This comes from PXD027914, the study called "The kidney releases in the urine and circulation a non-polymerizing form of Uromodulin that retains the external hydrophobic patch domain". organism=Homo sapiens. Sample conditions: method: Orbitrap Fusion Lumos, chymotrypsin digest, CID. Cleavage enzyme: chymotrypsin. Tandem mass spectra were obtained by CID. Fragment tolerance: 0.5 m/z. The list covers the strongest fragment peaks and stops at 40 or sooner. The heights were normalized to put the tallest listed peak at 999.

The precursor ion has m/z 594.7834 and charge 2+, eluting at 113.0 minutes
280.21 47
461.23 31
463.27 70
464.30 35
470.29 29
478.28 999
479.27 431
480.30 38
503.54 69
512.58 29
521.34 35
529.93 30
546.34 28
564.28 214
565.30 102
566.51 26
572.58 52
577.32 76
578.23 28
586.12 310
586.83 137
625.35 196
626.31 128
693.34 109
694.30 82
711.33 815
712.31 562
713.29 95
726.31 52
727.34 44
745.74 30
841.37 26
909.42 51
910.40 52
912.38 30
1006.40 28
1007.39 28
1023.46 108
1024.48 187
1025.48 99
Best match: YLADTFPTNF (prob. 99%)
PTMs: none
Precursor error: +2.0 ppm
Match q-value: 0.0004
Protein match: Plasma serine protease inhibitor (SERPINA5, P05154)
Residues: 153-162
Observed mass: 1187.552 Da
Identified fragments: y(2) at 280.21, y(4)-NH3 at 461.23, b(4) at 463.27, y(4) at 478.28, y(4) isotope at 479.27, b(5)-H2O at 546.34, b(5) at 564.28, b(5) isotope at 565.30, p-H2O++ at 586.12, y(5) at 625.35, b(6)-H2O at 693.34, b(6) at 711.33, y(6) at 726.31, y(7) at 841.37, b(8) at 909.42, y(8) at 912.38, b(9)-NH3 at 1006.40, y(9)-H2O at 1007.39, b(9) at 1023.46, y(9) at 1025.48